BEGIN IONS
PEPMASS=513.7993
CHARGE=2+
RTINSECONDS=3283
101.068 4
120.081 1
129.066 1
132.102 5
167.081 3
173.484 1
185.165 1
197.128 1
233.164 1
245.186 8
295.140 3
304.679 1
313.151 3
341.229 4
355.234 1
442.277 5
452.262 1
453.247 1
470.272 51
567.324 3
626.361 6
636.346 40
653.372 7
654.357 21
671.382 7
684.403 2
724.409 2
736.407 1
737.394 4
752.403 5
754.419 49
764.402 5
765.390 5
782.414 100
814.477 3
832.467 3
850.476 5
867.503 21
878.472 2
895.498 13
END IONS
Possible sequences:
  RLAEPSQLL | 0.99
Modifications: none | Elemental formula: C45H79N13O14 | Calculated mass: 1025.5869 Da | Error: -2.8 ppm | From protein: Junction plakoglobin (JUP, P14923) | Measured neutral mass: 1025.584 Da
Fragment annotation:
132.10 y1
245.19 y2
295.14 internal PSQ-H2O
313.15 internal PSQ
341.23 b3
355.23 y3-H2O
442.28 a4
452.26 b4-H2O
453.25 b4-NH3
470.27 b4
567.32 b5
626.36 a6
636.35 b6-H2O
654.36 b6
754.42 a7
764.40 b7-H2O
765.39 b7-NH3
782.41 b7
867.50 a8
878.47 b8-NH3
895.50 b8

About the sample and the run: This one is from Homo sapiens. Experimental condition: run type: fraction series; strain: SK-N-MC expressing HLA-A*02:01; material: cells; health: Ewing sarcoma; treatment: untreated; extract: HLA class I peptides (bb7.2 immunoprecipitation); fraction: 10. The peptides were measured without protease digestion. Instrument used: Orbitrap Fusion.